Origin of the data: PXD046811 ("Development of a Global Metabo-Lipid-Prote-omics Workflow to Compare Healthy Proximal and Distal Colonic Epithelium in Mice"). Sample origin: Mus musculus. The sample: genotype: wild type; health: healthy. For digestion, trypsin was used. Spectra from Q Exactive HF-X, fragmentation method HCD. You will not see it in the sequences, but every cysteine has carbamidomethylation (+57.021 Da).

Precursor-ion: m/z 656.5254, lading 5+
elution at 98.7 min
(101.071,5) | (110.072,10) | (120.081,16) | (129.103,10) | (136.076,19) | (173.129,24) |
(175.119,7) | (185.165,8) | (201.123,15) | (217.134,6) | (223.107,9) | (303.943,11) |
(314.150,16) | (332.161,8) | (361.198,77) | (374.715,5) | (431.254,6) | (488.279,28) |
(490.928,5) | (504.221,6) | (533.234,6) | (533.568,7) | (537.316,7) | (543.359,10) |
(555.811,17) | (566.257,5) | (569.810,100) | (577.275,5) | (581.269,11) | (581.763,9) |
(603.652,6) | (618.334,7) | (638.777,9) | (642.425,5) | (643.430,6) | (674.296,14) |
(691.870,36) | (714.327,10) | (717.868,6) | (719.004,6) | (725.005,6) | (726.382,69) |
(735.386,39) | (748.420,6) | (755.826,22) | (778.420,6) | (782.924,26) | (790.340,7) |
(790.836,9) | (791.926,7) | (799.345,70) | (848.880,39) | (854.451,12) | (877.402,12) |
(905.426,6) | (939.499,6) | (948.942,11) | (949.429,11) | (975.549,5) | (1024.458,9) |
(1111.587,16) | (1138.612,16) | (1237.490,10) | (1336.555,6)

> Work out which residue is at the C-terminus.
The residue is arginine (R).

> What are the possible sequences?
RVIQNHLNYPFSIVSYADHFYHTDWR
P(correct): 99%

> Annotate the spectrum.
mz,ion
569.810,b9++
361.198,y2
799.345,y12++
726.382,b12-H2O++
735.386,b12++
848.880,y13++
691.870,b11++
488.279,b8++
782.924,b13-H2O++
173.129,internal SI-CO
755.826,y11++
136.076,Y immonium
120.081,F immonium
314.150,internal PFS-H2O
1138.612,b9
201.123,internal SI
674.296,y10++
877.402,y6
948.942,y15++
581.269,y8++
110.072,H immonium
714.327,y5
1024.458,y7
790.836,y12-NH3++
638.777,y9++
332.161,internal PFS
533.568,y12+++ isotope
791.926,b13++
618.334,b10++
175.119,y1
790.340,y12-H2O++
504.221,y11+++
748.420,b6
533.234,y12+++
905.426,y14++
431.254,b7++
566.257,y13+++
975.549,b8
577.275,y4
101.071,Q immonium
374.715,b6++

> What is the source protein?
Nidogen-2 (Nid2, O88322), residues 1337 to 1362; it is shared, with other genes numbering 1.

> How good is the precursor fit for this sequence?
A theoretical m/z of 656.5242 puts the error at +1.8 ppm.

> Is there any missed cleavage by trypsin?
1 left uncut: after R1.

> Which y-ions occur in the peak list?
y1, y2, y4, y5, y6, y7, y8, y9, y10, y11, y12, y13, y14 and y15.